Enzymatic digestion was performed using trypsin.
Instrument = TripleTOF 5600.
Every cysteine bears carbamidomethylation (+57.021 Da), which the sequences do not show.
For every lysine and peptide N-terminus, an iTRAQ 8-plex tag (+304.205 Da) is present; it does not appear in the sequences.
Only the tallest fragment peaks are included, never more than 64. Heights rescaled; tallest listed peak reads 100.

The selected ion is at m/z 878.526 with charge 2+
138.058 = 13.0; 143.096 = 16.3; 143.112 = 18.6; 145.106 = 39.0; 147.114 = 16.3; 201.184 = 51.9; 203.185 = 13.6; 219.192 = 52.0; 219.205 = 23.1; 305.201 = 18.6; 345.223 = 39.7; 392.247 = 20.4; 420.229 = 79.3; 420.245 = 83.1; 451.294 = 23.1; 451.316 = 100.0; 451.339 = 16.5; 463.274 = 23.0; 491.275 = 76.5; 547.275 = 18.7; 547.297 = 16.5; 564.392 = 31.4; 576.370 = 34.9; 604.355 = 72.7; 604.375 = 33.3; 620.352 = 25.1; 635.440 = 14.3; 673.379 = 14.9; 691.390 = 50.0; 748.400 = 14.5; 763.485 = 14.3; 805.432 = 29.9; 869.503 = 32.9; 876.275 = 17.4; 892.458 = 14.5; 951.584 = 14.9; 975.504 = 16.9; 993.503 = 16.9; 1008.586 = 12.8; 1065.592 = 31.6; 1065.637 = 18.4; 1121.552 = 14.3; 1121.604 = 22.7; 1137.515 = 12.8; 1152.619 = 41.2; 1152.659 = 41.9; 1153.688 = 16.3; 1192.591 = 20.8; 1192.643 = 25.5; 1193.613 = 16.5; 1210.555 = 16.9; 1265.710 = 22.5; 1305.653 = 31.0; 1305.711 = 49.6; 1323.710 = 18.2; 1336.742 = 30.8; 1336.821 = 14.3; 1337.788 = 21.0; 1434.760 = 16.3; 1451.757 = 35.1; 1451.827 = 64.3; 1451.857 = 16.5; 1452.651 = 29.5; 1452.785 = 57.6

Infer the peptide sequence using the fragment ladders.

With m/z 878.526 and charge 2+, the precursor has a neutral mass of 1755.037 Da.

We read the y series from the C-terminus, starting from water plus a proton (19.018):
y1 451.316: +432.298 = K(+304.21)
y2 564.392: +113.076 = L/I
y3 635.440: +71.048 = A
y4 763.485: +128.045 = Q
y6 951.584: +188.099 = a mass that would fit S + T
y7 1008.586: +57.002 = G
y9 1152.659: +144.073 = a mass that would fit G + S
MH+ exceeds the last y ion by 603.39, corresponding to a mass that would fit L/I + W, after taking off the terminal +304.21

Take a proton (1.007) as the start and read the b series from the N-terminus:
b1 420.245: +419.238 = D with the terminal +304.21
b2 491.275: +71.030 = A
b3 604.355: +113.080 = L/I
b4 691.390: +87.035 = S
b5 748.400: +57.010 = G
b6 805.432: +57.032 = G
b7 892.458: +87.026 = S
b8 993.503: +101.045 = T
b9 1121.552: +128.049 = Q
b10 1192.591: +71.039 = A
Spacing between the final b ion and MH+ minus water: 545.44 = residues left unassigned

The sequence assigned to this spectrum is DAISGGSTQAIK, and its computed mass is 1754.999 Da. The ladders do not distinguish L from I.

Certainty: 0.99
Peak annotations:
392.247  a1
420.245  b1
451.316  y1
463.274  a2
491.275  b2
564.392  y2
576.370  a3
604.355  b3
635.440  y3
673.379  b4-18
691.390  b4
748.400  b5
763.485  y4
805.432  b6
869.503  parent-18^2
892.458  b7
951.584  y6
975.504  b8-18
993.503  b8
1008.586  y7
1065.637  y8
1121.552  b9
1152.659  y9
1192.591  b10
1305.711  b11